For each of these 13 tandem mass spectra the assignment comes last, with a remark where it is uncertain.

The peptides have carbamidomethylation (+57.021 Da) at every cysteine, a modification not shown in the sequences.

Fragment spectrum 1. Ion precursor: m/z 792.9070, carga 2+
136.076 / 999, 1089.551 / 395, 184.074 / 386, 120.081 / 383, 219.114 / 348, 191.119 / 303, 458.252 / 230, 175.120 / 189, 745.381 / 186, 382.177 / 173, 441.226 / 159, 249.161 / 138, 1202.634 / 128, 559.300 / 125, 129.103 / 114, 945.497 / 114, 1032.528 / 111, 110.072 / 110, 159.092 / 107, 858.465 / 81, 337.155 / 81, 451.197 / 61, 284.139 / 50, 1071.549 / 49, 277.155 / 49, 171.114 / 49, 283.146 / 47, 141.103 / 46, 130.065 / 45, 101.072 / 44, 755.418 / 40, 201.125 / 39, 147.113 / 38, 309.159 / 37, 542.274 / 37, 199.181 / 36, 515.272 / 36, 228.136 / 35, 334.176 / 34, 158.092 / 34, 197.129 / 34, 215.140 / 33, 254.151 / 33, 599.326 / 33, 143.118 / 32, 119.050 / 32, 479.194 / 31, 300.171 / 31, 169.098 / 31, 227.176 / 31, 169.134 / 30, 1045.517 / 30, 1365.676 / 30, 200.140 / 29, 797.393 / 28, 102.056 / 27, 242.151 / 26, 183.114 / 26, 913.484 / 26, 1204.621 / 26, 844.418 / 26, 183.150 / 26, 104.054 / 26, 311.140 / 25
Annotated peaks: y1+ +R = 175.120, y3+ +PW = 458.252, y4+ +T = 559.300, y5+ +W = 745.381, y6+ +I = 858.465, y7+ +S = 945.497, y8+ +S = 1032.528, y9+ +G = 1089.551, y10+ +L = 1202.634, b2+ +AF = 219.114, b3+ +Y = 382.177, y1-NH3+ = 158.092, y3-NH3+ = 441.226, y4-NH3+ = 542.274, y9-H2O+ = 1071.549, a2+ = 191.119, LG-CO internal = 143.118, LG internal = 171.114, SI-H2O internal = 183.114, SI internal = 201.125, YL-CO internal = 249.161, YL internal = 277.155, FY-CO internal = 283.146, PW internal = 284.139, IW internal = 300.171, FY internal = 311.140, YLG internal = 334.176, Imm-F = 120.081, Imm-Y = 136.076, Imm-W = 159.092
Proposed sequence: AFYLGSSIWTPWR with an M+1 precursor, probability 99%
From protein: 1,3-beta-glucan synthase (do, Q7S0A7)
Residues: 758-770

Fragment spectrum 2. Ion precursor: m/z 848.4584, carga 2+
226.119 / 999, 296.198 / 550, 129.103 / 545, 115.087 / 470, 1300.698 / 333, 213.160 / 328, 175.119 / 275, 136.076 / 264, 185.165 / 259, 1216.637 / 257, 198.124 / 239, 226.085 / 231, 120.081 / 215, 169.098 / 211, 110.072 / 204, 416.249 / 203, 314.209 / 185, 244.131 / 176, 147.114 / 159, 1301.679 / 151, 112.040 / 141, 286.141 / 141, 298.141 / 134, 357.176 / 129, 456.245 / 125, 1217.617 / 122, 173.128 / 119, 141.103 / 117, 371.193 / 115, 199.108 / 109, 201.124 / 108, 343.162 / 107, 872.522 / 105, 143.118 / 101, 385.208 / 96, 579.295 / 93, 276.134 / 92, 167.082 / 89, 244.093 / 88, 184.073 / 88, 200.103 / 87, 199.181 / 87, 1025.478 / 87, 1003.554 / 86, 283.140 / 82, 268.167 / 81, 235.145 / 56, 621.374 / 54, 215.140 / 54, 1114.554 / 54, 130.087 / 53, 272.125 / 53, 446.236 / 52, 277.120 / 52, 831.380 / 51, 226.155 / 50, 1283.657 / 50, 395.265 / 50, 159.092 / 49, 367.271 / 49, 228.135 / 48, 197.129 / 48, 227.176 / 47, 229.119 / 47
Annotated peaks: y1+ +K = 147.114, y8+ = 872.522, y9+ +M = 1003.554, y12+ +PAE = 1300.698, b3+ +GLP = 268.167, y1-H2O+ = 129.103, y1-NH3+ = 130.087, a2+ = 143.118
Proposed sequence: GLPQPAEMTGQNLLVK, probability 80%; or VLTVPAPDNSWVPTAK with an M+1 precursor, probability 15%
Different peptides fit this precursor.

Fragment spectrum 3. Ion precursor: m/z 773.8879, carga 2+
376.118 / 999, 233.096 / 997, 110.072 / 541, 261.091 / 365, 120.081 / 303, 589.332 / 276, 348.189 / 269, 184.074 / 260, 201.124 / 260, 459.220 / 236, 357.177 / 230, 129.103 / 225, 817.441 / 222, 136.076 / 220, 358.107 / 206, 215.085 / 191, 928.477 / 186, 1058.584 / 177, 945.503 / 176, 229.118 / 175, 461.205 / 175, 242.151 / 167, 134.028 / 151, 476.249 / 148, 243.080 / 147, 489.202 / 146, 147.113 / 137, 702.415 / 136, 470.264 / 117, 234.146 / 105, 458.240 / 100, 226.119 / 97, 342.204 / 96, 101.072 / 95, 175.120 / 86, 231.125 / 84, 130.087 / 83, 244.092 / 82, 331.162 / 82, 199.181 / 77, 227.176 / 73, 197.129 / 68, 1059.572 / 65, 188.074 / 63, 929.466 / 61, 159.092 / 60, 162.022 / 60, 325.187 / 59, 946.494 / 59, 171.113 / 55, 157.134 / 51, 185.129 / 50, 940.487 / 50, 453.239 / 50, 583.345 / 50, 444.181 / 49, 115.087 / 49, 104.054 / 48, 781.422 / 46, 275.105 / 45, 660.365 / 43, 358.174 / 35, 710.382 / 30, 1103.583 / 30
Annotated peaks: none
Proposed sequence: unknown

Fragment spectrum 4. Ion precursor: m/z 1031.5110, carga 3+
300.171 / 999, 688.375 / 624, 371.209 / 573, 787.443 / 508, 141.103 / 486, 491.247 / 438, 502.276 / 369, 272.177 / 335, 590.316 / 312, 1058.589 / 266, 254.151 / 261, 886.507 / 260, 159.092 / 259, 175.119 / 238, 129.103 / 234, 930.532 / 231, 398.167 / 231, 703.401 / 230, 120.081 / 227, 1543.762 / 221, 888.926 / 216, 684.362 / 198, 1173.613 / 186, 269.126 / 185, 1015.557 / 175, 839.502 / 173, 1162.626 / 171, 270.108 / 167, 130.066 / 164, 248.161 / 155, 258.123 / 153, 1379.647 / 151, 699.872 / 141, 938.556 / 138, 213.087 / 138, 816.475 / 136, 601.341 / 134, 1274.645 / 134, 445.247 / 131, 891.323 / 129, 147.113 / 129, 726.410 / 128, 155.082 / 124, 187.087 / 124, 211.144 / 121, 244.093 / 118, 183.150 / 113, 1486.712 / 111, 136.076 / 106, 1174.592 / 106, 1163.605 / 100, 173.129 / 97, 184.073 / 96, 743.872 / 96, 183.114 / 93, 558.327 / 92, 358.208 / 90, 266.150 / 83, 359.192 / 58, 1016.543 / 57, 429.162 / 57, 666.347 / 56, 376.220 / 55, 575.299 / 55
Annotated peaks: y1+ +R = 175.119, y5+ = 502.276, y6+ +V = 601.341, y7+ +S = 688.375, y8+ +V = 787.443, y9+ +V = 886.507, y10+ +E = 1015.557, y11+ +F = 1162.626, y17++ = 888.926, b4+ = 445.247, b5+ +L = 558.327, PGN internal = 269.126, LGTS internal = 359.192, PGNE internal = 398.167, Imm-F = 120.081
Proposed sequence: FSPLLGTSDPSVIPGNEGCFEVVSVGNGVR with an M+2 precursor, probability 85%
From protein: enoyl-[acyl-carrier-protein] reductase (NCU00655, V5IR42)
Residues: 114-143

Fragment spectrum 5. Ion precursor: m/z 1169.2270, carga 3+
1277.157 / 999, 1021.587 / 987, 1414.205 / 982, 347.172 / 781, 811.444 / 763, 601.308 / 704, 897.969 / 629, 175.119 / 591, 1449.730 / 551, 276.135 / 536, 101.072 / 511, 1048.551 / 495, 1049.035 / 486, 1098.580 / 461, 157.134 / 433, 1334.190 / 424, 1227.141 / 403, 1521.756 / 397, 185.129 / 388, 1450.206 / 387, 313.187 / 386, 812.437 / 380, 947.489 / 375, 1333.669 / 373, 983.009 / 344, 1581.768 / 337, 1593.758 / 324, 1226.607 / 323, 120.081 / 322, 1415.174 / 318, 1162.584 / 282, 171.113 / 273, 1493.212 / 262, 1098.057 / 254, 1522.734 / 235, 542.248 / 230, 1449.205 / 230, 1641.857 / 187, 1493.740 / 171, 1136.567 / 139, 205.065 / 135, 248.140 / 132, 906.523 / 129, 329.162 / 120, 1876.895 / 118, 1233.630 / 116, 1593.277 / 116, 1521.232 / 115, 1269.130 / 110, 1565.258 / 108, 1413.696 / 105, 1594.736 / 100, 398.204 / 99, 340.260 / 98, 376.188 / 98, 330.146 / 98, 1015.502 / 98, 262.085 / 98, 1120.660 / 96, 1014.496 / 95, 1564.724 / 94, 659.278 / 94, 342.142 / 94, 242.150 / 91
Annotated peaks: y1+ +R = 175.119, y9+ = 1014.496, y15+ = 1581.768, y17++ +GR = 897.969, y18++ +V = 947.489, y19++ +A = 983.009, y20++ +M = 1048.551, y21++ +V = 1098.057, y22++ +E = 1162.584, y23++ +Q = 1226.607, y24++ +T = 1277.157, y25++ +I = 1333.669, y26++ +C = 1413.696, y27++ +A = 1449.205, y29++ +GS = 1521.232, y31++ +GS = 1593.277, b2+ +IG = 171.113, b31++ = 1593.758, b5-CH4SO+ = 398.204, b8-H2O+ = 659.278, GM[+15.9949]G internal = 262.085, Imm-F = 120.081, y9+ 13C = 1015.502, y26++ 13C = 1414.205
Proposed sequence: IGM[+15.9949]GSGSACITQEVMAVGRPQATAVYNVSSFAAR with an M+3 precursor, probability 75%; or IGM[+15.9949]GSGSACITQ[+0.9840]EVMAVGRPQATAVYNVSSFAAR with an M+2 precursor, probability 20%
Either deamidation, or the instrument picked a heavier isotope.
From protein: Inosine-5'-monophosphate dehydrogenase (NCU03117, Q7SFX7)
Residues: 332-365

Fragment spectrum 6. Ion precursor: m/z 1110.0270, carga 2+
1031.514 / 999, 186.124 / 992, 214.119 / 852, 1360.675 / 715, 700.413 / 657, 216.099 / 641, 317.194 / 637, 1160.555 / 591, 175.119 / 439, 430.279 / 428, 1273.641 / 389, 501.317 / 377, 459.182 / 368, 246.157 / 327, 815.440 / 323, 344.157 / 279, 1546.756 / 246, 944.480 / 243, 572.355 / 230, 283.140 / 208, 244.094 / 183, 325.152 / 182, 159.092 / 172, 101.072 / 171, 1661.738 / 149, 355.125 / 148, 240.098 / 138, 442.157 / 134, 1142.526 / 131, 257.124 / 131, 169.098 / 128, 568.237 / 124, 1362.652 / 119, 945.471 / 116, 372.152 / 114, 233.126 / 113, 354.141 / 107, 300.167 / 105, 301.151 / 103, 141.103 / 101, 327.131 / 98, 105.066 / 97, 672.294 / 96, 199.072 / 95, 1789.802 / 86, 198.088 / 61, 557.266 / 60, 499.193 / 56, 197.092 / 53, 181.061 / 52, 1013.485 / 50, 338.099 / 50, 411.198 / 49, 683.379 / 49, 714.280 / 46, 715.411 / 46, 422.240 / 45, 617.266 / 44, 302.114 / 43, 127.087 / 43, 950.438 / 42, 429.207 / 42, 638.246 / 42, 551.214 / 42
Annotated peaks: y1+ +R = 175.119, y2+ +A = 246.157, y3+ +A = 317.194, y4+ +L = 430.279, y5+ +A = 501.317, y6+ +A = 572.355, y7+ +Q = 700.413, y8+ +D = 815.440, y9+ +E = 944.480, y10+ +S = 1031.514, y11+ +E = 1160.555, y12+ +L = 1273.641, y13+ +S = 1360.675, y14+ +W = 1546.756, b2+ +NV = 214.119, b3+ +S = 301.151, b4+ +Q = 429.207, b5+ +Q = 557.266, b6+ +D = 672.294, y3-NH3+ = 300.167, y7-NH3+ = 683.379, y17-H2O++ = 950.438, b2-NH3+ = 197.092, b3-H2O+ = 283.140, b4-H2O+ = 411.198, a2+ = 186.124, SQ-H2O internal = 198.088, SQ internal = 216.099, QD internal = 244.094, QQ internal = 257.124, DW internal = 302.114, SQQ internal = 344.157, QQD internal = 372.152, SQQD internal = 459.182, Imm-Q = 101.072, Imm-W = 159.092
Proposed sequence: NVSQQDWSLESEDQAALAAR with an M+1 precursor, probability 99%
From protein: Cell wall biogenesis protein phosphatase Ssd1 (gul-1, Q1K842)
Residues: 723-742

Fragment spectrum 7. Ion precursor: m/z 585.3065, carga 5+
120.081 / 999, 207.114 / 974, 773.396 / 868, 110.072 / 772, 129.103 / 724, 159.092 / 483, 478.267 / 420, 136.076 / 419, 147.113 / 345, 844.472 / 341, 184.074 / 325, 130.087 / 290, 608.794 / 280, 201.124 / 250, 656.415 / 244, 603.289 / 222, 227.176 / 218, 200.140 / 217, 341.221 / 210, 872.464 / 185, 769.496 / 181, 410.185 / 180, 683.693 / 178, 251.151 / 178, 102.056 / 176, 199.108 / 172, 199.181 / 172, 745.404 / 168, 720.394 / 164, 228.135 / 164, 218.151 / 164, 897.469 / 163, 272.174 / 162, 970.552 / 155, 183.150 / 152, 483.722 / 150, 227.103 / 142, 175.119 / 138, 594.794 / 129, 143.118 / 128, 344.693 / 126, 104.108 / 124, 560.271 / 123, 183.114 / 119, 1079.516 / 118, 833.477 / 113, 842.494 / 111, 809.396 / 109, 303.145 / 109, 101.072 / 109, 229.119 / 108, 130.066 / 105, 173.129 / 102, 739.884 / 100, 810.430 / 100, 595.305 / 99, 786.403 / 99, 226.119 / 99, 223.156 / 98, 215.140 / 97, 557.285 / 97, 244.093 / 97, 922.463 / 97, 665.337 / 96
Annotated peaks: y1+ +K = 147.113, y2+ +A = 218.151, y4+ +PY = 478.267, y6+ +LE = 720.394, y7+ +I = 833.477, y18+++ = 683.693, b5+ = 603.289, b7+ +LG = 773.396, b8+ +V = 872.464, y1-H2O+ = 129.103, y1-NH3+ = 130.087, y2-H2O+ = 200.140, y2-NH3+ = 201.124, b2-NH3+ = 303.145, a7+ = 745.404, a8+ = 844.472, GLG internal = 228.135, Imm-E = 102.056, Imm-H = 110.072, Imm-F = 120.081, Imm-Y = 136.076
Proposed sequence: YRPEGLGVPPETEAGHFIHILEPYAK with an M+2 precursor, probability 90%
From protein: Cytosolic neutral trehalase (treB, O42783)
Residues: 396-421

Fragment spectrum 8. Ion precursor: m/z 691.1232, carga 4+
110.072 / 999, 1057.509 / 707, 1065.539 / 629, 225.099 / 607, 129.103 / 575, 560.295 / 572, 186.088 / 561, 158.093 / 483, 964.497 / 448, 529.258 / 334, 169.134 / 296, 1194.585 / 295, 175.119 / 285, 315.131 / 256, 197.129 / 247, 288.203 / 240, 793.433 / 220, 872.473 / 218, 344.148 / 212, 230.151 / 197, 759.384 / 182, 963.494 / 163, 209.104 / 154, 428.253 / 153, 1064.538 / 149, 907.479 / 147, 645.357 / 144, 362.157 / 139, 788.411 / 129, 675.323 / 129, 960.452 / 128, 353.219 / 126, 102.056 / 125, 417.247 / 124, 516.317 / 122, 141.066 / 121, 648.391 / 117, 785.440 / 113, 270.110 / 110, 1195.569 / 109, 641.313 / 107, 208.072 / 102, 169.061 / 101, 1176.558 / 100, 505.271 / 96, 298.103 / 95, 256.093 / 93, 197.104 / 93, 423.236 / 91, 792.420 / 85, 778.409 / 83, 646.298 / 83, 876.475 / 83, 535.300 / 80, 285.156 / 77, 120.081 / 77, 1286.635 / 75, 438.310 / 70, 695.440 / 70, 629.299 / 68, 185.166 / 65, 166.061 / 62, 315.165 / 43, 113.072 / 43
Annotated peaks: y1+ +R = 175.119, y3+ +FT = 423.236, y4+ +H = 560.295, y5+ +D = 675.323, y6+ +I = 788.411, y8+ +GD = 960.452, y9+ +P = 1057.509, y9++ = 529.258, y11+ +TK = 1286.635, y14++ +VGL = 778.409, y16++ +PV = 876.475, b2+ +SH = 225.099, b3+ +H = 362.157, b6+ +ANV = 646.298, b7+ +L = 759.384, b8+ +I = 872.473, b9++ +H = 505.271, y1-NH3+ = 158.093, b3-H2O+ = 344.148, a2+ = 197.104, PV-CO internal = 169.134, AN internal = 186.088, PV internal = 197.129, HA internal = 209.104, TK internal = 230.151, PGD internal = 270.110, ANV internal = 285.156, PVVG internal = 353.219, Imm-H = 110.072, Imm-F = 120.081
Proposed sequence: SHHANVLIHPVVGLTKPGDIDHFTR with an M+1 precursor, probability 99%
From protein: Sulfate adenylyltransferase (cys-11, Q7SE75)
Residues: 216-240

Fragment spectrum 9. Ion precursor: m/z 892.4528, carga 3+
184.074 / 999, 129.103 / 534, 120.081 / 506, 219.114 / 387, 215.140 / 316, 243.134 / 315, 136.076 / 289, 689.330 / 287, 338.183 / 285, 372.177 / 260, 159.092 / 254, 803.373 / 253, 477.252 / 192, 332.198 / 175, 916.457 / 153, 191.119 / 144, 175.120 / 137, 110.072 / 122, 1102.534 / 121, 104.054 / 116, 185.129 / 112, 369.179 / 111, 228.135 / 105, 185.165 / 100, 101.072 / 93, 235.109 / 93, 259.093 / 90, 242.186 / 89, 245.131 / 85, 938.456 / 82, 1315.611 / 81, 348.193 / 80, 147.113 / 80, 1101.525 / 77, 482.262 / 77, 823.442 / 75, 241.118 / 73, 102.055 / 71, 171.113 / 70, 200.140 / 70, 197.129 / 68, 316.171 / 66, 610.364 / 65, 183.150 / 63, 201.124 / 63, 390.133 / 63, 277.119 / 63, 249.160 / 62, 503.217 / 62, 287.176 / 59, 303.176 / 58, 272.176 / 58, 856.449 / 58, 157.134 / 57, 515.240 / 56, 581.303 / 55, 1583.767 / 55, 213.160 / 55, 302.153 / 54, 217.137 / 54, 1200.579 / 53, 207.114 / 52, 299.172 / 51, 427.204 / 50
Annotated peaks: y1+ +R = 175.120, y2+ +Y = 338.183, y4+ +KD = 581.303, y6+ +LE = 823.442, y7+ +D = 938.456, y8+ +Y = 1101.525, y9+ +V = 1200.579, y10+ +D = 1315.611, b2+ +FA = 219.114, b3+ +L = 332.198, a2+ = 191.119, VAG internal = 228.135, NLA internal = 299.172, Imm-Q = 101.072, Imm-E = 102.055, Imm-F = 120.081, Imm-Y = 136.076, y8+ 13C = 1102.534
Proposed sequence: FALVAGFGNLAGQIDVYDLEKDYR with an M+1 precursor, probability 60%; or FALVAGFGN[+0.9840]LAGQIDVYDLEKDYR, probability 25%; or FALVAGFGNLAGQ[+0.9840]IDVYDLEKDYR, probability 5%
Either deamidation, or the instrument picked a heavier isotope.
From protein: Eukaryotic translation initiation factor 2A (NCU06099, Q7S5I8)
Residues: 329-352

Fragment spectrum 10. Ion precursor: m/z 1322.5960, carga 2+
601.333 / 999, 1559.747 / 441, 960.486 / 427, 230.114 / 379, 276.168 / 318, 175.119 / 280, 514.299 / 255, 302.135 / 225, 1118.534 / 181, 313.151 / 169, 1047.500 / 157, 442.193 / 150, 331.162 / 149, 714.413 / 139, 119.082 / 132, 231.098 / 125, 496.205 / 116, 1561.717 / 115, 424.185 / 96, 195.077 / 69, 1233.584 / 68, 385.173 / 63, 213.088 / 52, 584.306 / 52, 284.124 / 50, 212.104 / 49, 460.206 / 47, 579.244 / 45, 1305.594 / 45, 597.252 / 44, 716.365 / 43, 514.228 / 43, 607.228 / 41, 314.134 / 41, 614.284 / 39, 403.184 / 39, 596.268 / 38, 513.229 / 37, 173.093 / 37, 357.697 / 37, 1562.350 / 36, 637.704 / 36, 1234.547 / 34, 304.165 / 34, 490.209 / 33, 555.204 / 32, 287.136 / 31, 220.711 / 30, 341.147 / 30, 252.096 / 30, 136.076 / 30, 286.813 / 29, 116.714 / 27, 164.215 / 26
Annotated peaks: y1+ +R = 175.119, y2+ +E = 304.165, y4+ +PL = 514.299, y5+ +S = 601.333, y6+ +D = 716.365, y8+ +PF = 960.486, y9+ +S = 1047.500, y10+ +A = 1118.534, y11+ +D = 1233.584, y15+ = 1559.747, b2+ +TQ = 230.114, b3+ +T = 331.162, b4+ +E = 460.206, y2-NH3+ = 287.136, y5-NH3+ = 584.306, b2-H2O+ = 212.104, b2-NH3+ = 213.088, b3-H2O+ = 313.151, b3-NH3+ = 314.134, b4-H2O+ = 442.193, b5-H2O+ = 513.229, b6-H2O+ = 614.284, AT internal = 173.093, TE internal = 231.098, TEA-H2O internal = 284.124, TEA internal = 302.135, TEAT internal = 403.184, Imm-Y = 136.076, b5-H2O+ 13C = 514.228
Proposed sequence: TQTEATSDSYPGTADASPFDSPLER with an M+1 precursor, probability 99%
From protein: Delta-12 fatty acid desaturase (ods, Q7S463)
Residues: 19-43

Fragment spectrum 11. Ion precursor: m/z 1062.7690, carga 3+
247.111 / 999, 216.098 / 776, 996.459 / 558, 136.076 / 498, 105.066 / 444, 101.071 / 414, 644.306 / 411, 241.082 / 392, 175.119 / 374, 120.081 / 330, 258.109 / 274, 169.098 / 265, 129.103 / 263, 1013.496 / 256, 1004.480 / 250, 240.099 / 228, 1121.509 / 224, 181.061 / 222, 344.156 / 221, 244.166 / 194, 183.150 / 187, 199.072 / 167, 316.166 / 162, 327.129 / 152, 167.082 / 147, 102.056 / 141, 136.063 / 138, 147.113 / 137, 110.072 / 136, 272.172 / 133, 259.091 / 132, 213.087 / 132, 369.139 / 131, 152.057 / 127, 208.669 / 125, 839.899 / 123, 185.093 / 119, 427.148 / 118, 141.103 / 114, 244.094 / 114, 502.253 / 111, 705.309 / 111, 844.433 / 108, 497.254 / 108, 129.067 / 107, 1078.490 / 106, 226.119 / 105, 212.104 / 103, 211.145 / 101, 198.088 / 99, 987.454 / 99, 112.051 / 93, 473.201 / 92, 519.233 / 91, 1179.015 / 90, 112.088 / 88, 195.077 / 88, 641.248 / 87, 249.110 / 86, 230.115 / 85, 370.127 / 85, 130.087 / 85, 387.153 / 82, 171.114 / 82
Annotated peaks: y1+ +R = 175.119, b2+ +SQ = 216.098, b3+ +Q = 344.156, b4+ +E = 473.201, y10-H3PO4++ = 497.254, y12-H3PO4++ = 644.306, y15-H3PO4++ = 839.899, y18-H3PO4++ = 996.459, y20-H3PO4++ = 1121.509, y21-H3PO4++ = 1179.015, b2-H2O+ = 198.088, b2-NH3+ = 199.072, b3-NH3+ = 327.129, a3+ = 316.166, GGP internal = 212.104, QEE-H2O internal = 369.139, QEE internal = 387.153, PSELYD internal = 705.309, Imm-Q = 101.071, Imm-E = 102.056, Imm-R-NH3 = 112.088, Imm-Y = 136.076
Proposed sequence: SQQEEEDSYPSELYDMYGGPGPNRNS[+79.9663]R with an M+1 precursor, probability 90%
From protein: NADPH oxidase regulator NoxR (nor-1, Q7SBV8)
Residues: 343-369

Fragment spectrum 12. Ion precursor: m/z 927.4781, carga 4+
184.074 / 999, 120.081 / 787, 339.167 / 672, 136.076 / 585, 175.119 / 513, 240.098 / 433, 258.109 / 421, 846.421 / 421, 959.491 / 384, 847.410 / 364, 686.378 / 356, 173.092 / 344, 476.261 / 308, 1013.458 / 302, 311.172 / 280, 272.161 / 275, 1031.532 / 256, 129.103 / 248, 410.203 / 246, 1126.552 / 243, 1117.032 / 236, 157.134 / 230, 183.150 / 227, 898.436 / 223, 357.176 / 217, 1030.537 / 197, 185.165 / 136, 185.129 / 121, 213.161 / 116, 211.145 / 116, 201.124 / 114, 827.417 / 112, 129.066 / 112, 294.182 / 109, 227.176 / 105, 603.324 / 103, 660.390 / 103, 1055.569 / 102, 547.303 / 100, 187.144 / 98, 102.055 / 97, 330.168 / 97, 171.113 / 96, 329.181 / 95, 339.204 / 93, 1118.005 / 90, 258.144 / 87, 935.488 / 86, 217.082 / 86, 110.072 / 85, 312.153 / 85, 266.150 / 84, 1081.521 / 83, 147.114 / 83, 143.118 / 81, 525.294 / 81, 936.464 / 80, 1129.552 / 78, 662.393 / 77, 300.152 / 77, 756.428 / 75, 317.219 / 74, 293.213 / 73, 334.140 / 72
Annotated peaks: y1+ +R = 175.119, y4+ +NVH = 525.294, y7+ +TNS = 827.417, y8+ +A = 898.436, y8+++ = 300.152, y9+ +D = 1013.458, y10+ +L = 1126.552, b2+ +EQ = 258.109, b3+ +V = 357.176, b2-H2O+ = 240.098, b3-H2O+ = 339.167, b4-H2O+ = 410.203, a1+ = 102.055, a3+ = 329.181, IDT-H2O internal = 312.153, IDT internal = 330.168, Imm-H = 110.072, Imm-Y = 136.076
Proposed sequence: EQVAIDTLDELLNYLLHQGGSVGILDATNSNVHR with an M+2 precursor, probability 50%; or EQVAIDTLDELLN[+0.9840]YLLHQGGSVGILDATNSNVHR with an M+1 precursor, probability 5%
Either deamidation, or the instrument picked a heavier isotope.

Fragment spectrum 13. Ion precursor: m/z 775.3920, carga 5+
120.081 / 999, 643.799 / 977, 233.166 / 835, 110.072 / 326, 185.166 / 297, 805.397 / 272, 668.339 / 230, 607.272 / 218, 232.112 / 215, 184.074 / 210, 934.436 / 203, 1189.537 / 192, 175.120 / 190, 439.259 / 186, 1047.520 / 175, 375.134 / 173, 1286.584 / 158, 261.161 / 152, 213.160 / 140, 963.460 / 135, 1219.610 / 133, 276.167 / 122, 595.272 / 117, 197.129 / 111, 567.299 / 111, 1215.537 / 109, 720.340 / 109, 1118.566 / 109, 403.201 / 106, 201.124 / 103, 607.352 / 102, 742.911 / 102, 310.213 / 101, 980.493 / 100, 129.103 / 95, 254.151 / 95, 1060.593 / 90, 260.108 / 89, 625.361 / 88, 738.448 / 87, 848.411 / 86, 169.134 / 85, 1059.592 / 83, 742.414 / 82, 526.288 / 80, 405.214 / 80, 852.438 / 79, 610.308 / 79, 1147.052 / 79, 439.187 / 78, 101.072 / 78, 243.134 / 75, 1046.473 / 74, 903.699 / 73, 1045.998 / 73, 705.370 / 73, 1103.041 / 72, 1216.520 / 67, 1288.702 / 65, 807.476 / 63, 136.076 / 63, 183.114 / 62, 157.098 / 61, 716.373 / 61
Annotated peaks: y1+ +R = 175.120, y5+ = 567.299, y6+ +T = 668.339, y7+ +H = 805.397, y7++ = 403.201, y8+ +E = 934.436, y9+ +L = 1047.520, y10+ +A = 1118.566, y11+ +T = 1219.610, y11++ = 610.308, b2+ +FI = 261.161, y14-H2O++ = 742.911, a2+ = 233.166, Imm-Q = 101.072, Imm-H = 110.072, Imm-F = 120.081
Proposed sequence: FIEELIDRCPSDLHPM[+15.9949]AQLSLAVTALEHTSSFAR with an M+2 precursor, probability 85%
From protein: Citrate synthase, mitochondrial (cit-1, P34085)
Residues: 155-188

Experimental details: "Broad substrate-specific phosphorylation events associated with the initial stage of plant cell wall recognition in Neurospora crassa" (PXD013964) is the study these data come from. This sample is of Neurospora crassa origin. Cleavage enzyme: trypsin. Measurements were performed with Q Exactive as the instrument.